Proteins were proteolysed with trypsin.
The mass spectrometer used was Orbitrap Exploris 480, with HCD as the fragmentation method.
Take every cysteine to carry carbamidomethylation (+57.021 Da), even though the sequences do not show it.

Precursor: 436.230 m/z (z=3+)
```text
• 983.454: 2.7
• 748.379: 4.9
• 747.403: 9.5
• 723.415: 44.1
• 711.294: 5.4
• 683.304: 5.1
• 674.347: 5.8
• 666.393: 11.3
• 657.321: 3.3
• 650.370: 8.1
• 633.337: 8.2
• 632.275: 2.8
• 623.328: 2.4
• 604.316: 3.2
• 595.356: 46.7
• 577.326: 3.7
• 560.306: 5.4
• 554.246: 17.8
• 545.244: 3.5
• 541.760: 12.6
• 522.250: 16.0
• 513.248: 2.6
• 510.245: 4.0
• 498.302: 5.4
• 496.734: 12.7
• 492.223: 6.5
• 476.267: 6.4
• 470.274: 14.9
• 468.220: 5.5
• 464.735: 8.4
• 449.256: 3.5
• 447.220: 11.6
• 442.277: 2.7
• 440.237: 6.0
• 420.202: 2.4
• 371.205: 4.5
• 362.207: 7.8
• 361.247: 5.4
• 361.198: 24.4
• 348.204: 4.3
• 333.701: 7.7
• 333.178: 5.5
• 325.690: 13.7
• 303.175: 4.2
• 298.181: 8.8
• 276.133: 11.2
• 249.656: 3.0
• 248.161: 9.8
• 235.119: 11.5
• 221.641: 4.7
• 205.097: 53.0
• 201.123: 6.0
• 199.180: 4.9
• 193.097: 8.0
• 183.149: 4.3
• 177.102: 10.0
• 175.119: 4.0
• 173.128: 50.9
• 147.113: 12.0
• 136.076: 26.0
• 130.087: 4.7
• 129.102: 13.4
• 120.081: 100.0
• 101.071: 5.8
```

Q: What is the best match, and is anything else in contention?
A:
* VRDVYNINGEK [secure]

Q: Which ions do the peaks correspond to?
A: b2-NH3++ = 120.081 | y1-H2O = 129.102 | y1-NH3 = 130.087 | Imm-Y = 136.076 | y1 = 147.113 | b3-H2O++ = 177.102 | y3 = 333.178 | b3 = 371.205 | a4 = 442.277 | y4 = 447.220 | b4 = 470.274 | y5 = 560.306 | b5 = 633.337 | y6-NH3 = 657.321 | y6 = 674.347
Likely also present: FGAPHITK/2 at m/z 435.75, with b2 = 205.097 | y2 = 248.161 | b3 = 276.133 | y3 = 361.247 | y4 = 498.302 | b5 = 510.245 | y5 = 595.356 | b6 = 623.328 | y6 = 666.393 | y7 = 723.415